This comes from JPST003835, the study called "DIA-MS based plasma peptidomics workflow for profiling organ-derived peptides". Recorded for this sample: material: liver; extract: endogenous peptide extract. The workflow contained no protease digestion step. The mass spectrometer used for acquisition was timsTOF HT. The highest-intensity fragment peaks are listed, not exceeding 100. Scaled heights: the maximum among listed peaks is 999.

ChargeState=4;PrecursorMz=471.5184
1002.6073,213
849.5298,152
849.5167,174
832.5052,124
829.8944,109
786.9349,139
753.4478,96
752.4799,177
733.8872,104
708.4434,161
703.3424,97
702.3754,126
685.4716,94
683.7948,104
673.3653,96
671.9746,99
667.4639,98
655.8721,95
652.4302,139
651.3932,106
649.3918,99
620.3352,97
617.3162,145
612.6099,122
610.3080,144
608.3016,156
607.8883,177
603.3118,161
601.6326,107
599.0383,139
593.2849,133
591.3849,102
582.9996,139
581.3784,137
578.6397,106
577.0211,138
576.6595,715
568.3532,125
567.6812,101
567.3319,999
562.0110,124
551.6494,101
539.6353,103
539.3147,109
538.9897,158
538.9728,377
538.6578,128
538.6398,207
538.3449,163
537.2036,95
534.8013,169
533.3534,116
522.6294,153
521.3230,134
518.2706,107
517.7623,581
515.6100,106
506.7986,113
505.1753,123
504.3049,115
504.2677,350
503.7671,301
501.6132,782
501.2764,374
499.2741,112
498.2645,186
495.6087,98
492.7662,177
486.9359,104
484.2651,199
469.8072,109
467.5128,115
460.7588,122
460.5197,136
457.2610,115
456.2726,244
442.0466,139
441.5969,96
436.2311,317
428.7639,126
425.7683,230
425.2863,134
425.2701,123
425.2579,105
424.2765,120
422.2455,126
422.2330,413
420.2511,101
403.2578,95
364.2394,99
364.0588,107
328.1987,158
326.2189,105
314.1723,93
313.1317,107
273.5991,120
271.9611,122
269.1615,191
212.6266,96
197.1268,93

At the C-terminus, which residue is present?
The residue is histidine (H).

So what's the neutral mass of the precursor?
(m/z − 1.00728) × 4 = 1882.044 Da.

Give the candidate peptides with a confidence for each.
RQREGPFYPTLRLLH
Match confidence: near certain

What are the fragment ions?
212.6266 [b3-NH3++], 269.1615 [y2+], 314.1723 [b5++], 326.2189 [y5++], 425.2701 [y7++], 436.2311 [b7++], 501.2764 [b12+++], 506.7986 [y8++], 517.7623 [b8++], 521.3230 [y4-NH3+], 538.3449 [y4+], 538.9728 [b13+++], 576.6595 [b14+++], 581.3784 [int. PTLRL], 608.3016 [b10-NH3++], 610.3080 [b5-NH3+], 673.3653 [b11++], 752.4799 [y6+], 832.5052 [y7-NH3+], 849.5298 [y7+]

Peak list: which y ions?
y2, y4, y5, y6, y7 and y8.

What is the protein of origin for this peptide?
Malignant T-cell-amplified sequence 1 (Mcts1, Q9DB27), residues 72 to 86.

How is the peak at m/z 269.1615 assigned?
It is y2+ at m/z 269.1615: the last 2 residues (LH), charge 1+.